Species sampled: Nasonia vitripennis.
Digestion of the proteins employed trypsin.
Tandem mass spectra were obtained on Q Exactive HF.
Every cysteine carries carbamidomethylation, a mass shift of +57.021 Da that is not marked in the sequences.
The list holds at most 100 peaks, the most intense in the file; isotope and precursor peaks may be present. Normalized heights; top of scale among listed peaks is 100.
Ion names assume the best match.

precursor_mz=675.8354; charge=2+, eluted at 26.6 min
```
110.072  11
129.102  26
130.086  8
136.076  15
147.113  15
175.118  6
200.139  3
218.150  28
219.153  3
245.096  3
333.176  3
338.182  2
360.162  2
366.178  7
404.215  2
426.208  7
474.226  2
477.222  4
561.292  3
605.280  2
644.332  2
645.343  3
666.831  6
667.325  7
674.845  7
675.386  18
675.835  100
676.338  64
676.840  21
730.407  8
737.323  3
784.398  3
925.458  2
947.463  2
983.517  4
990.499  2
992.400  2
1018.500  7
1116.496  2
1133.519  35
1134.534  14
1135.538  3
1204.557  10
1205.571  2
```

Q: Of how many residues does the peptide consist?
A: 13 residues.

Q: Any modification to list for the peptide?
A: No reportable modification.

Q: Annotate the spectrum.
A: 129.102 [y1-H2O], 130.086 [y1-NH3], 136.076 [Imm-Y], 147.113 [y1], 200.139 [y2-H2O], 218.150 [y2], 219.153 [y2 isotope], 333.176 [y3], 404.215 [y4], 426.208 [b4], 474.226 [b9²⁺], 666.831 [precursor-H2O²⁺], 667.325 [precursor-NH3²⁺], 675.835 [precursor²⁺], 676.338 [precursor²⁺ isotope], 676.840 [precursor²⁺ 2nd isotope], 784.398 [b8], 925.458 [y9], 947.463 [b9], 990.499 [a10], 1018.500 [b10], 1116.496 [b11-NH3], 1133.519 [b11], 1204.557 [b12]

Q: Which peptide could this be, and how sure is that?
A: RPGDIASSYADAK (confidence 99%)